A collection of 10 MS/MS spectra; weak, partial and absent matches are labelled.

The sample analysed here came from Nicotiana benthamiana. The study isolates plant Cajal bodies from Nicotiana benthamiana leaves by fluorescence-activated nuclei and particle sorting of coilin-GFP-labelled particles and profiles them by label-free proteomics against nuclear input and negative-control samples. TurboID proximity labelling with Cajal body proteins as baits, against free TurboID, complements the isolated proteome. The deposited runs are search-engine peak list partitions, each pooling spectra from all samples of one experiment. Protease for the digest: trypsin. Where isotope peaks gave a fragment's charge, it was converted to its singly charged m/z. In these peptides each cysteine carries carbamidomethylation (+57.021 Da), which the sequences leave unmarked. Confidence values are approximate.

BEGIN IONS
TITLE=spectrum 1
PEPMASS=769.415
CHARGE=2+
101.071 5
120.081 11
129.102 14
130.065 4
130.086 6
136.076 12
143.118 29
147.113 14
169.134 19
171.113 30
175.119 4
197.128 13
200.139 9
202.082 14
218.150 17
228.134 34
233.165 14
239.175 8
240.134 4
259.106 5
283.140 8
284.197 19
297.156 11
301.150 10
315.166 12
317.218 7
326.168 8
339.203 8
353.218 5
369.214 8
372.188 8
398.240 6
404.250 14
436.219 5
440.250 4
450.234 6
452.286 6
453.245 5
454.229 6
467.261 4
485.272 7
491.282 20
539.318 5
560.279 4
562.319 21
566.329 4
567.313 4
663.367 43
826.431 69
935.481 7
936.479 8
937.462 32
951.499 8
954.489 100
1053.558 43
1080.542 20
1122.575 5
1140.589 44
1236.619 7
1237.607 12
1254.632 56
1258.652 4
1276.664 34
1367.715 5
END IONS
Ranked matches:
1) FIPVETSEITSVSK as its M+1 isotope (0.80)
Observed mass: 1536.815 Da (M+1 peak)
Marked peaks: {"F immonium": 120.081, "y1-H2O+": 129.102, "y1-NH3+": 130.086, "y1+": 147.113, "a2+": 233.165, "y9+": 951.499, "y10+": 1080.542, "y12-H2O+": 1258.652, "y12+": 1276.664}

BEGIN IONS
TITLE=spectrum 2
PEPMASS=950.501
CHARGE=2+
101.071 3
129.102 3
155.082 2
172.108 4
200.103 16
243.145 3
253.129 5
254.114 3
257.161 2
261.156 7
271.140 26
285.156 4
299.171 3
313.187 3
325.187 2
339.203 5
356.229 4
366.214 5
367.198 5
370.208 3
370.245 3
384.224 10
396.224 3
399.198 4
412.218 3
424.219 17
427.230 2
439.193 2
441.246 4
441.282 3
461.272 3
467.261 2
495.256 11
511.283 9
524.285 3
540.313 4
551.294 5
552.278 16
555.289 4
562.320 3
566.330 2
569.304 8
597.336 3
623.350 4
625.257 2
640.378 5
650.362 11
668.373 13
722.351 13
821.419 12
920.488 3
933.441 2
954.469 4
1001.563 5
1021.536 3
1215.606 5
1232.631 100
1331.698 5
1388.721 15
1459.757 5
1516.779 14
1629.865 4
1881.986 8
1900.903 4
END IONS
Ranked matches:
1) QAALGAGVPNTVVCTTVNK (0.75)
Observed mass: 1898.987 Da
Marked peaks: {"a1+": 101.071, "y1-H2O+": 129.102, "a2+": 172.108, "b2+": 200.103, "a3+": 243.145, "b3-H2O+": 253.129, "b3-NH3+": 254.114, "y2+": 261.156, "b3+": 271.140, "int. GAGV": 285.156, "int. LGAG": 299.171, "int. AALG": 313.187, "int. AGVP": 325.187, "a4+": 356.229, "b4-H2O+": 366.214, "b4-NH3+": 367.198, "b4+": 384.224, "int. VPNT": 412.218, "b5-NH3+": 424.219, "b5+": 441.246, "y4+": 461.272, "b6-NH3+": 495.256, "b7-H2O+": 551.294, "b7-NH3+": 552.278, "y5+": 562.320, "b7+": 569.304, "a8+": 640.378, "b8-H2O+": 650.362, "b8+": 668.373, "y6+": 722.351, "y7+": 821.419, "y8+": 920.488, "y9+": 1021.536, "y11-NH3+": 1215.606, "y11+": 1232.631, "y12+": 1331.698, "y13+": 1388.721, "y14+": 1459.757, "y15+": 1516.779, "y16+": 1629.865}

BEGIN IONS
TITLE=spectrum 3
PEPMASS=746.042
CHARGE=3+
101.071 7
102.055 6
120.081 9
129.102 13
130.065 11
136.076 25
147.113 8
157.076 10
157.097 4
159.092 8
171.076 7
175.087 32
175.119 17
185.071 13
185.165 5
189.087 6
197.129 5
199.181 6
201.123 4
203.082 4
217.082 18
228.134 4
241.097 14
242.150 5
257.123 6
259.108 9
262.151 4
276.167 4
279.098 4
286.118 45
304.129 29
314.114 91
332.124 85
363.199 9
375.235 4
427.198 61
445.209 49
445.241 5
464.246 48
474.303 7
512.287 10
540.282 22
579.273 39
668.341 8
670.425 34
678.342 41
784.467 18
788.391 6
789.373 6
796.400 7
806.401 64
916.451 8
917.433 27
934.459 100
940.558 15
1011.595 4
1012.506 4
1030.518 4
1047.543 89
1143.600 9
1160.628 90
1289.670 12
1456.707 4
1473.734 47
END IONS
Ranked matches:
1) TDEEFGREM(ox)LAGVNPVVISR as its M+1 isotope (0.90)
Chemical formula: C95H155N27O33S
Share of listed intensity explained: 10%
Protein: Lipoxygenase (9-lox, R4S2V6)
Observed mass: 2235.104 Da (M+1 peak)
Marked peaks: {"E immonium": 102.055, "F immonium": 120.081, "y1+": 175.119, "a2+": 189.087, "b2+": 217.082, "y2+": 262.151, "y3+": 375.235, "y4+": 474.303, "y6+": 670.425, "y7+": 784.467, "y9+": 940.558, "y10+": 1011.595}

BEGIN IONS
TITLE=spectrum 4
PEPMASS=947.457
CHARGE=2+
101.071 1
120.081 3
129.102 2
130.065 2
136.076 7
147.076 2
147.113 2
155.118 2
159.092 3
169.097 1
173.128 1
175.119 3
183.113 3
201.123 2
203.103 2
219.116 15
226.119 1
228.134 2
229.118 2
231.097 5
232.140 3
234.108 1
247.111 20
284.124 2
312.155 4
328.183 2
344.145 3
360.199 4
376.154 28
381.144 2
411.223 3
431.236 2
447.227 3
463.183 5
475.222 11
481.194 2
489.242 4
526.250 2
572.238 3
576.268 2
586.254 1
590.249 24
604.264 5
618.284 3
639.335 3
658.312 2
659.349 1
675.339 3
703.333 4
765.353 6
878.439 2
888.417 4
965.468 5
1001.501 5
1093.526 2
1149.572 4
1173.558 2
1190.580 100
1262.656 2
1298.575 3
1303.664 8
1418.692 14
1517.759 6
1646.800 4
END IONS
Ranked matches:
1) M(ox)VEVDIPQSLFEEQGR as its M+1 isotope (0.99)
Chemical formula: C81H129N21O29S
Share of listed intensity explained: 80%
Observed mass: 1892.899 Da (M+1 peak)
Marked peaks: {"Q immonium": 101.071, "F immonium": 120.081, "int. SL-CO": 173.128, "y1+": 175.119, "b2-CH4SO+": 183.113, "int. SL": 201.123, "a2+": 219.116, "int. PQ": 226.119, "int. VE": 229.118, "y2+": 232.140, "b2+": 247.111, "b3-CH4SO+": 312.155, "int. EVD": 344.145, "y3+": 360.199, "b3+": 376.154, "b4-CH4SO+": 411.223, "a4+": 447.227, "b4+": 475.222, "y4+": 489.242, "b5-CH4SO+": 526.250, "b5-H2O+": 572.238, "b5+": 590.249, "y5+": 618.284, "b6-CH4SO+": 639.335, "a6+": 675.339, "b6+": 703.333, "y6+": 765.353, "y7+": 878.439, "y8+": 965.468, "y9+": 1093.526, "y10-NH3+": 1173.558, "y10+": 1190.580, "y11+": 1303.664, "y12+": 1418.692, "y13+": 1517.759, "y14+": 1646.800}

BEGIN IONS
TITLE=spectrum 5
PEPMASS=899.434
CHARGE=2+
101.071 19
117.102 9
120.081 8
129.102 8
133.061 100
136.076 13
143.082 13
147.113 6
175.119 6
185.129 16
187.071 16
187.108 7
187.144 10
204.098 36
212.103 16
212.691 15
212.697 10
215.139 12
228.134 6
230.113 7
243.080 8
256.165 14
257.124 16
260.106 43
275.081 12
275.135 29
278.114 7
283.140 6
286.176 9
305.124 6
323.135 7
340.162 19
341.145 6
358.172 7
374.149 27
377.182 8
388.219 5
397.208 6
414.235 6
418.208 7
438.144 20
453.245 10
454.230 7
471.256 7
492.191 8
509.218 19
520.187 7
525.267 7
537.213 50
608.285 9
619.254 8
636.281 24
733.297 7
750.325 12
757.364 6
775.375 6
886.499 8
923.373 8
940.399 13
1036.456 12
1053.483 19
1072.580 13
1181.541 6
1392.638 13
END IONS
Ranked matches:
1) VCNYVNW(kyn)IQQTIAAN (0.90)
Chemical formula: C78H120N22O25S
Share of listed intensity explained: 80%
Protein: Trypsin (P00761)
Observed mass: 1796.853 Da
Marked peaks: {"Q immonium": 101.071, "y1+": 133.061, "Y immonium": 136.076, "int. AA": 143.082, "int. IA": 185.129, "y2-NH3+": 187.071, "int. TI-CO": 187.144, "y2+": 204.098, "int. QT-H2O": 212.103, "int. TI": 215.139, "int. QT": 230.113, "int. IAA": 256.165, "y3-H2O+": 257.124, "b2+": 260.106, "int. CN": 275.081, "y3+": 275.135, "int. NY": 278.114, "int. TIA": 286.176, "int. NW(kyn)": 305.124, "int. QQT-H2O": 340.162, "int. QQT": 358.172, "b3+": 374.149, "int. NYV": 377.182, "y4+": 388.219, "int. QTIA": 414.235, "int. NW(kyn)I": 418.208, "int. CNY": 438.144, "y5-H2O+": 471.256, "a4+": 509.218, "b4-NH3+": 520.187, "b4+": 537.213, "a5+": 608.285, "b5-NH3+": 619.254, "b5+": 636.281, "b6-NH3+": 733.297, "b6+": 750.325, "b7-NH3+": 923.373, "b7+": 940.399, "b8-NH3+": 1036.456, "b8+": 1053.483, "b9+": 1181.541, "b11-H2O+": 1392.638}

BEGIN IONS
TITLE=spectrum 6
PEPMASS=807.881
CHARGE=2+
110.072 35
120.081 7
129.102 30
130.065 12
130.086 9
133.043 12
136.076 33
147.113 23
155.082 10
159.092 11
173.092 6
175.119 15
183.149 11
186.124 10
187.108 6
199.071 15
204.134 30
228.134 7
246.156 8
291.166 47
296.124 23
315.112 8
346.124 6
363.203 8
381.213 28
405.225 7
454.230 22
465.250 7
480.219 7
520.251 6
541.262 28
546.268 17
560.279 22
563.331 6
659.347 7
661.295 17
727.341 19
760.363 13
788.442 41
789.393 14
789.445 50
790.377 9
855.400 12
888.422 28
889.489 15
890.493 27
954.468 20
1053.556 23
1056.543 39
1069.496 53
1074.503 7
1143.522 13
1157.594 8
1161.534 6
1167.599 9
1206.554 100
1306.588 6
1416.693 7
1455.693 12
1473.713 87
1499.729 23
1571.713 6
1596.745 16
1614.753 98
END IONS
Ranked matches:
1) (+26)-DGPIHDVQWSYSGK (0.75)
Observed mass: 1613.747 Da
Marked peaks: {"H immonium": 110.072, "y1-H2O+": 129.102, "y1-NH3+": 130.086, "Y immonium": 136.076, "y1+": 147.113, "int. GP": 155.082, "W immonium": 159.092, "y2-H2O+": 186.124, "y2-NH3+": 187.108, "b2+": 199.071, "y2+": 204.134, "int. VQ": 228.134, "y3+": 291.166, "b3+": 296.124, "int. GPIH": 405.225, "y4+": 454.230, "int. IHDV": 465.250, "int. HDVQ": 480.219, "y5+": 541.262, "b5+": 546.268, "b6+": 661.295, "y6+": 727.341, "b7+": 760.363, "y7+": 855.400, "b8+": 888.422, "y8+": 954.468, "y9+": 1069.496, "b9+": 1074.503, "b10-H2O+": 1143.522, "b10+": 1161.534, "y10+": 1206.554, "b11-H2O+": 1306.588, "y12+": 1416.693, "y13-H2O+": 1455.693, "y13+": 1473.713, "precursor+": 1614.753}

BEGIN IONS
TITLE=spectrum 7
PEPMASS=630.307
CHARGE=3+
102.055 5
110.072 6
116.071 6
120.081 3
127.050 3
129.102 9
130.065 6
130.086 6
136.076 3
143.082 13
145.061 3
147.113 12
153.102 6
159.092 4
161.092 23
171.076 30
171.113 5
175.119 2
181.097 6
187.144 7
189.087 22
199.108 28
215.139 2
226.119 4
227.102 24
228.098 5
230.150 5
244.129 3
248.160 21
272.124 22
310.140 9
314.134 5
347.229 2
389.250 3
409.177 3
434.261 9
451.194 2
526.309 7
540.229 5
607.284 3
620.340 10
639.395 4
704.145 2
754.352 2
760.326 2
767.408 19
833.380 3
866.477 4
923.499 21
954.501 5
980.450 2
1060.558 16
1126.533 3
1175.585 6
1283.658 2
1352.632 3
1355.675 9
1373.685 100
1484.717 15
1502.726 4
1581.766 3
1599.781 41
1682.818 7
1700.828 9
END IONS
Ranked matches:
1) TSTPEPTDHGVFWSVTK (0.75)
Observed mass: 1887.899 Da
Marked peaks: {"E immonium": 102.055, "H immonium": 110.072, "y2-NH3++": 116.071, "F immonium": 120.081, "y1-H2O+": 129.102, "y1-NH3+": 130.086, "y1+": 147.113, "W immonium": 159.092, "a2+": 161.092, "b2-H2O+": 171.076, "int. TP-CO": 171.113, "int. TP-H2O": 181.097, "b2+": 189.087, "int. TP": 199.108, "int. PE": 227.102, "y2-H2O+": 230.150, "y2+": 248.160, "b3-H2O+": 272.124, "int. PTD": 314.134, "y3+": 347.229, "y4+": 434.261, "int. PTDH": 451.194, "int. PEPTD": 540.229, "int. PTDHGV": 607.284, "y5+": 620.340, "y6+": 767.408, "y7+": 866.477, "y8+": 923.499, "y9+": 1060.558, "y10+": 1175.585, "y12-H2O+": 1355.675, "y12+": 1373.685, "y13-H2O+": 1484.717, "y13+": 1502.726, "y14-H2O+": 1581.766, "y14+": 1599.781, "y15-H2O+": 1682.818, "y15+": 1700.828}

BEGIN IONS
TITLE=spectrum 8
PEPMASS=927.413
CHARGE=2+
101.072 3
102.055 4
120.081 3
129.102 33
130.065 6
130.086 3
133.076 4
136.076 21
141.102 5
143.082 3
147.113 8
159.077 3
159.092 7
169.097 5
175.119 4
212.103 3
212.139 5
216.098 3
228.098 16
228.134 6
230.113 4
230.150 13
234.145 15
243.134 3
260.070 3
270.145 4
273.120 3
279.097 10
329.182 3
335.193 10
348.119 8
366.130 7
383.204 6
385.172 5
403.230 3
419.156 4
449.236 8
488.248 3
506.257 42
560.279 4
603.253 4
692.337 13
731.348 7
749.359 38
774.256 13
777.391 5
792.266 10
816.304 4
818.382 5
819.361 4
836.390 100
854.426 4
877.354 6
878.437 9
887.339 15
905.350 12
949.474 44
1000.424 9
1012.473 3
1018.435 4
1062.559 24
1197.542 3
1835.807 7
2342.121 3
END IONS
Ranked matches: no reliable match
Observed mass: 1852.811 Da

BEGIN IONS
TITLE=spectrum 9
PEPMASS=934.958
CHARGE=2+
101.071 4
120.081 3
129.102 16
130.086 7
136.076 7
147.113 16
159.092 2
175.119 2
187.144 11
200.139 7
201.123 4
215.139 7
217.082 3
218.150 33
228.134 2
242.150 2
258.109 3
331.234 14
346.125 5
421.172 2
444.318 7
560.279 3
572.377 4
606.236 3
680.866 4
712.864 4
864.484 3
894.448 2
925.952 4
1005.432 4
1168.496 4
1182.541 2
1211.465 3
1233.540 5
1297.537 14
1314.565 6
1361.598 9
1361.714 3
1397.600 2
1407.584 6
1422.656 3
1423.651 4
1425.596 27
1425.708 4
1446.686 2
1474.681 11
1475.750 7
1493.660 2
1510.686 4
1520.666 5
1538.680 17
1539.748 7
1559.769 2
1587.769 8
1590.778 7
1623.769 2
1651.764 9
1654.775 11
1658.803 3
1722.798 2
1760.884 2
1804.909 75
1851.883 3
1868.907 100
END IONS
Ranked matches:
1) TLN(deam)DM(ox)RQEYEQLIAK (0.95)
Chemical formula: C79H129N21O29S
Share of listed intensity explained: 75%
Protein: Keratin, type I cytoskeletal 9 (KRT9, P35527)
Observed mass: 1867.901 Da
Marked peaks: {"Q immonium": 101.071, "y1-H2O+": 129.102, "y1-NH3+": 130.086, "Y immonium": 136.076, "y1+": 147.113, "a2+": 187.144, "y2-H2O+": 200.139, "y2-NH3+": 201.123, "b2+": 215.139, "y2+": 218.150, "int. QL": 242.150, "int. QE": 258.109, "y3+": 331.234, "int. QEY": 421.172, "y4+": 444.318, "y5+": 572.377, "y11-CH4SO++": 680.866, "y11++": 712.864, "y7+": 864.484, "precursor-H2O++": 925.952, "b8+": 1005.432, "b9+": 1168.496, "b10-CH4SO+": 1233.540, "b10+": 1297.537, "b11-CH4SO+": 1361.598, "a11+": 1397.600, "b11-H2O+": 1407.584, "b11+": 1425.596, "b12-CH4SO+": 1474.681, "y12-CH4SO+": 1475.750, "a12+": 1510.686, "b12-H2O+": 1520.666, "b12+": 1538.680, "y12+": 1539.748, "b13-CH4SO+": 1587.769, "y13-CH4SO+": 1590.778, "a13+": 1623.769, "b13+": 1651.764, "y13+": 1654.775, "b14-CH4SO+": 1658.803, "b14+": 1722.798, "precursor+": 1868.907}

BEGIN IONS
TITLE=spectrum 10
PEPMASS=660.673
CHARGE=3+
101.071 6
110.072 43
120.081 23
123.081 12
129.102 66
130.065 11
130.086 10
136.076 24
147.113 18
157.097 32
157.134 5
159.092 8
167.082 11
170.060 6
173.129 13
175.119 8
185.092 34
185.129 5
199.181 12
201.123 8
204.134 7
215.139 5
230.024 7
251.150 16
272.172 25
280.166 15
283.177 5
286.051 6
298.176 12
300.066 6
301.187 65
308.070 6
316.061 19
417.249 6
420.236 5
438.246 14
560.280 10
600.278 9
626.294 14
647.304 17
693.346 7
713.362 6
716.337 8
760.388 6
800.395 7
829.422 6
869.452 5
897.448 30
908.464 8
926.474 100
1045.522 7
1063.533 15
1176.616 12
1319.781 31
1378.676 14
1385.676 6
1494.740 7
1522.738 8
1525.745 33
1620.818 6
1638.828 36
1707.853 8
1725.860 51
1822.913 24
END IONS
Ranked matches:
1) GVPSLFSDLHPLYDHPGK as its M+1 isotope (0.99)
Chemical formula: C92H135N23O26
Share of listed intensity explained: 73%
Observed mass: 1978.997 Da (M+1 peak)
Marked peaks: {"H immonium": 110.072, "F immonium": 120.081, "a2+": 129.102, "y1-NH3+": 130.086, "Y immonium": 136.076, "y1+": 147.113, "b2+": 157.097, "int. PS-H2O": 167.082, "int. SL-CO": 173.129, "int. PS": 185.092, "int. SL": 201.123, "y2+": 204.134, "int. LH": 251.150, "int. PSL-H2O": 280.166, "y3-H2O+": 283.177, "int. PSL": 298.176, "y3+": 301.187, "y4-H2O+": 420.236, "y4+": 438.246, "int. PLYDH": 626.294, "int. PSLFSD": 647.304, "y6+": 716.337, "y7+": 829.422, "y8-H2O+": 908.464, "y8+": 926.474, "y9-H2O+": 1045.522, "y9+": 1063.533, "y10+": 1176.616, "y12+": 1378.676, "y13+": 1525.745, "y14-H2O+": 1620.818, "y14+": 1638.828, "y15-H2O+": 1707.853, "y15+": 1725.860, "y16+": 1822.913}